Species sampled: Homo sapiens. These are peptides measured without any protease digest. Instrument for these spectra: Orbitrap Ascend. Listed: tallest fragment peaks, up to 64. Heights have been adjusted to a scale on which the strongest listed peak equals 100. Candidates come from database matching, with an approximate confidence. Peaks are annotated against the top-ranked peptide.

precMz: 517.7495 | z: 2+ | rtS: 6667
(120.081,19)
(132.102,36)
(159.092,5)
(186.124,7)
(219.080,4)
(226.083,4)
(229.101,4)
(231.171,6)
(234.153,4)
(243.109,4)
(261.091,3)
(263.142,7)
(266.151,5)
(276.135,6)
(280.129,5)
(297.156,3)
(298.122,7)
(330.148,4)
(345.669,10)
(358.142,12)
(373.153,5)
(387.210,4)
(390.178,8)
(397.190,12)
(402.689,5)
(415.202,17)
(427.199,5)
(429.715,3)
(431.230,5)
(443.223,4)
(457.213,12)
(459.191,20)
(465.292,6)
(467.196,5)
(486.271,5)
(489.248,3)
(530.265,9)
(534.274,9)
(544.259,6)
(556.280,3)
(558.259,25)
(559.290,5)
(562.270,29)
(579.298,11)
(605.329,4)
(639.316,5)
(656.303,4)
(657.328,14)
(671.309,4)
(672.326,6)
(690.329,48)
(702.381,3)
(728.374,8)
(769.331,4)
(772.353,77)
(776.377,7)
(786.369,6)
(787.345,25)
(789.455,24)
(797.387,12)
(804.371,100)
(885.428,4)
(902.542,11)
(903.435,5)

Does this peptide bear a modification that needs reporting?
No reportable modification.

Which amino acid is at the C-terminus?
It is leucine or isoleucine (L/I).

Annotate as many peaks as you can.
132.10 = y1+ +L, 263.14 = y2+ +M, 330.15 = b3+ +TPM, 459.19 = b4+ +E, 558.26 = b5+ +V, 657.33 = b6+ +V, 772.35 = b7+ +D, 639.32 = b6-H2O+, 530.27 = a5+, 358.14 = internal PME, 457.21 = internal PMEV, 556.28 = internal PMEVV, 671.31 = internal PMEVVD

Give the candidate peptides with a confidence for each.
1. TPMEVVDML (confident)
Probably mixed in: MPSVFQNVL, charge 2, m/z 517.77; its peaks: 229.10 = b2+, 231.17 = y2+, 415.20 = b4+, 562.27 = b5+, 690.33 = b6+, 804.37 = b7+, 903.44 = b8+